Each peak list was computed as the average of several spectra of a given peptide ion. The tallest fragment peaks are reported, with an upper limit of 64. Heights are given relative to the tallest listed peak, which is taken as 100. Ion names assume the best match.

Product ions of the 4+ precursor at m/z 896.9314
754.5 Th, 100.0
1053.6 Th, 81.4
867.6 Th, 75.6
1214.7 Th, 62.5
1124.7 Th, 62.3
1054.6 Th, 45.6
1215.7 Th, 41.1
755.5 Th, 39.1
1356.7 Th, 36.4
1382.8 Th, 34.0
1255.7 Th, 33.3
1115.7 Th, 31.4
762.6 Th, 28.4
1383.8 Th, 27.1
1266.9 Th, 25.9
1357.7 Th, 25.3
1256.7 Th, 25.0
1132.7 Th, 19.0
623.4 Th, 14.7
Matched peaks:
623.4,y5-H2O+
754.5,y6+
755.5,y6+ isotope
762.6,b7+
867.6,y7+
1053.6,y8+
1054.6,y8+ isotope
1115.7,b10+
1124.7,y9+
1214.7,b11+
1215.7,b11+ isotope
1255.7,y10+
1256.7,y10+ isotope
1266.9,b24++
1356.7,y11+
1357.7,y11+ isotope
1382.8,b13+
1383.8,b13+ isotope
Match: IHDLIGIHTDVPAPDM(ox)GTNSQTMAWILDEYSK, 0.85; else IHDLIGIHTDVPAPDMGTNSQTM(ox)AWILDEYSK, 0.05
The doubt is over which residue is modified.
Formula: C157H242N40O52S2 | Calculated mass: 3583.6963 Da | Explained intensity: 98% | From protein: Glutamate dehydrogenase (GDH1, Q43260) | Position in protein: 128-159 | Organism: Zea mays

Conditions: The specimen is from Zea mays. The spectra were recorded with HCD fragmentation. Fragment tolerance: 0.5 m/z.